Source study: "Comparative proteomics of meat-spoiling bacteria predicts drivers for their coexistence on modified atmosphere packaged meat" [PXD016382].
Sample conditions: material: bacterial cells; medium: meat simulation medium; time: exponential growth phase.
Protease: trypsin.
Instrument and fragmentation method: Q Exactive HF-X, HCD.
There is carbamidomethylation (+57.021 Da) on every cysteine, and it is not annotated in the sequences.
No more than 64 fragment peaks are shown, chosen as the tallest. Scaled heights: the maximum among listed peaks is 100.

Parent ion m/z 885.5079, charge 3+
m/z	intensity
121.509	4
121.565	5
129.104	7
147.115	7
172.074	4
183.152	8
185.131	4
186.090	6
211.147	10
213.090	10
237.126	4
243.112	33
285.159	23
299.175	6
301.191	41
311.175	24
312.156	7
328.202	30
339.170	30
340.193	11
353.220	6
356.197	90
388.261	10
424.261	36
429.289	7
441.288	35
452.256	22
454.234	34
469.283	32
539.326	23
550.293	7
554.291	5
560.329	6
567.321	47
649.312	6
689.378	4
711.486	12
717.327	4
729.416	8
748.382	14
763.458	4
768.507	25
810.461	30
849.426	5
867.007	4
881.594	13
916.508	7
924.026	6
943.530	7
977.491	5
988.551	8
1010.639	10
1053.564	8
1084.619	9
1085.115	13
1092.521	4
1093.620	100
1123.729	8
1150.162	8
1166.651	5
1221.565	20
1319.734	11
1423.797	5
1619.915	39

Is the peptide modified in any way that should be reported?
No, none.

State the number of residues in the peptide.
The peptide is 25 residues long.

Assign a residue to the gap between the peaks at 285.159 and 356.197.
Gap 71.038: alanine (A), residue mass 71.037.

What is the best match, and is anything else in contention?
IGNALPLENIPVGTVIHNIEMKPGK - high, 99%

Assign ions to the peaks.
147.12 y1 | 301.19 y3 | 429.29 y4 | 560.33 y5 | 689.38 y6 | 916.51 y8 | 1053.56 y9 | 1166.65 y10 | 1423.80 y13 | 1619.92 y15 | 810.46 y15²⁺ | 867.01 y16²⁺ | 924.03 y17²⁺ | 988.55 y18²⁺ | 1093.62 y20²⁺ | 1150.16 y21²⁺ | 285.16 b3 | 356.20 b4 | 469.28 b5 | 129.10 y1-H2O | 1084.62 y20-H2O²⁺ | 1085.12 y20-NH3²⁺ | 339.17 b4-NH3 | 452.26 b5-NH3 | 328.20 a4 | 441.29 a5 | 172.07 int GN | 183.15 int LP-CO | 185.13 int AL | 186.09 int NA | 211.15 int LP | 243.11 int GNA | 299.18 int NAL | 340.19 int PLE | 424.26 int NIPV | 454.23 int PLEN | 567.32 int PLENI

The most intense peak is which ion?
The peak at m/z 1093.620 is the ion y20²⁺, which here means the last 20 residues (PLENIPVGTVIHNIEMKPGK), charge 2+.